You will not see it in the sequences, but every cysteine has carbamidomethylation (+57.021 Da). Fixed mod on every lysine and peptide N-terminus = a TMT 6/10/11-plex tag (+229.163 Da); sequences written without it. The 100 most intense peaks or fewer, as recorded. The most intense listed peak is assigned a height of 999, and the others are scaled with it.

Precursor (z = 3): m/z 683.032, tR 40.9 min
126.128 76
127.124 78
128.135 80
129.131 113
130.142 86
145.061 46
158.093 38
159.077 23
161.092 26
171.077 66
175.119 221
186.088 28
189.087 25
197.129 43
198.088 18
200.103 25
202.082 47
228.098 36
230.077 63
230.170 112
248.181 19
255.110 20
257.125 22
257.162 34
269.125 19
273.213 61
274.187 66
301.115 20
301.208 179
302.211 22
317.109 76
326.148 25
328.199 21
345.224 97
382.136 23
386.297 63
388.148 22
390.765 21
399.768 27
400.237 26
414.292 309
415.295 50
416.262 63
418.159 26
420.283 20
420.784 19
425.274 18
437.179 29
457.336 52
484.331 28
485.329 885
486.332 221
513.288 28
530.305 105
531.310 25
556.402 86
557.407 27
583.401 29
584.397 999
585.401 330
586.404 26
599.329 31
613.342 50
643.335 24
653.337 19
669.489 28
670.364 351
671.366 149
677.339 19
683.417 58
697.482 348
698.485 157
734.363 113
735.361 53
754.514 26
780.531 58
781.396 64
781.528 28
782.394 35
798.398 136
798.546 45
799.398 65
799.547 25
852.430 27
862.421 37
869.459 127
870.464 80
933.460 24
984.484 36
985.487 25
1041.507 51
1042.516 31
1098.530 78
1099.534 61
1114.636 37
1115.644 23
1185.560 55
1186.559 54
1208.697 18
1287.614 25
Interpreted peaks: 175.12 [y1], 274.19 [y2], 345.22 [y3], 416.26 [y4], 530.31 [y5], 677.34 [y6], 734.36 [y7], 862.42 [y8], 933.46 [y9], 301.21 [b1], 414.29 [b2], 485.33 [b3], 584.40 [b4], 697.48 [b5], 1114.64 [b10], 158.09 [y1-NH3], 257.16 [y2-NH3], 328.20 [y3-NH3], 613.34 [y6-CH4SO], 670.36 [y7-CH4SO], 869.46 [y9-CH4SO], 984.48 [y10-CH4SO], 1041.51 [y11-CH4SO], 1098.53 [y12-CH4SO], 1185.56 [y13-CH4SO], 273.21 [a1], 386.30 [a2], 457.34 [a3], 556.40 [a4], 669.49 [a5], 145.06 [int SG], 161.09 [int TS-CO], 171.08 [int TS-H2O], 186.09 [int QG], 189.09 [int TS], 200.10 [int AQ], 202.08 [int SGG], 230.08 [int GGD], 257.13 [int AQG], 301.12 [int GGDA], 317.11 [int SGGD], 230.17 [intact tag], 126.13 [tag reporter], 127.12 [tag reporter], 128.14 [tag reporter], 129.13 [tag reporter], 130.14 [tag reporter], 302.21 [b1 M+1], 415.30 [b2 M+1], 486.33 [b3 M+1], 531.31 [y5 M+1], 557.41 [a4 M+1], 585.40 [b4 M+1], 586.40 [b4 M+2], 671.37 [y7-CH4SO M+1], 698.49 [b5 M+1], 735.36 [y7 M+1], 870.46 [y9-CH4SO M+1], 985.49 [y10-CH4SO M+1], 1042.52 [y11-CH4SO M+1], 1099.53 [y12-CH4SO M+1], 1115.64 [b10 M+1], 1186.56 [y13-CH4SO M+1]
Top candidate: AIAVLTSGGDAQGM(ox)NAAVR, probability 0.99
Formula: C82[13C]4H148N25[15N]O29S | Calculated mass: 2046.0731 Da | Explained intensity: 85% | Bonds covered: 14 of 18 | From protein: ATP-dependent 6-phosphofructokinase, muscle type (Pfkm, P47857) | Residues: 17-35 | Observed mass: 2046.074 Da | Residues whose order the peaks leave open: T6-D10

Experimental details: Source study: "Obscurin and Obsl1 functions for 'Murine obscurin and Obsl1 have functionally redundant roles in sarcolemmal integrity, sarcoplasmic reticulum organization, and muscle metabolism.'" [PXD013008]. Derived from Mus musculus. Experimental condition: run type: fraction series; material: soleus muscle. Digestion enzyme: trypsin. MS/MS on LTQ Orbitrap Elite, fragmentation by HCD.